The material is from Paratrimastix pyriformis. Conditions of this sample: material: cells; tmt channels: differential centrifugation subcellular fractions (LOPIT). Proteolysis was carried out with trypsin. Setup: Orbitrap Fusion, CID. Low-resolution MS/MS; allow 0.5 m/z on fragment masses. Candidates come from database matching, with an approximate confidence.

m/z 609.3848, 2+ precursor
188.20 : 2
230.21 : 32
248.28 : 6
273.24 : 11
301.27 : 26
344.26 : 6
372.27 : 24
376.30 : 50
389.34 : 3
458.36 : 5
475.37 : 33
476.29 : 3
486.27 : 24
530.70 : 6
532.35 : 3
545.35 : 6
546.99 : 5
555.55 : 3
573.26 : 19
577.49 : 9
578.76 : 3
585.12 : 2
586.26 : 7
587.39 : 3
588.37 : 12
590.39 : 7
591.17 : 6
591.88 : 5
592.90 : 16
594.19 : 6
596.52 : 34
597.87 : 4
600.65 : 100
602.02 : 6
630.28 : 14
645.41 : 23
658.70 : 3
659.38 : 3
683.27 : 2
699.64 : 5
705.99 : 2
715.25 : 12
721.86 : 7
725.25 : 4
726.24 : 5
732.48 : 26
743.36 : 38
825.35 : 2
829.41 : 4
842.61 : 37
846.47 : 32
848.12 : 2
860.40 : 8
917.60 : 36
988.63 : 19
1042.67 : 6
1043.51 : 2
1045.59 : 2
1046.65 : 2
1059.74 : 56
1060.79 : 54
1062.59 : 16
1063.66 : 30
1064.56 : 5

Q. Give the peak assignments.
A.
| m/z | ion |
|---|---|
| 376.30 | y1 |
| 475.37 | y2 |
| 588.37 | y3 |
| 645.41 | y4 |
| 732.48 | y5 |
| 846.47 | y6 |
| 917.60 | y7 |
| 301.27 | b1 |
| 372.27 | b2 |
| 486.27 | b3 |
| 573.26 | b4 |
| 630.28 | b5 |
| 743.36 | b6 |
| 842.61 | b7 |
| 829.41 | y6-NH3 |
| 273.24 | a1 |
| 344.26 | a2 |
| 545.35 | a4 |
| 600.65 | precursor-H2O^2+ |
| 476.29 | y2 iso1 |

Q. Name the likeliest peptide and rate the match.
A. [+229.1629]-AANSGIVK[+229.1629]
ID confidence: 0.99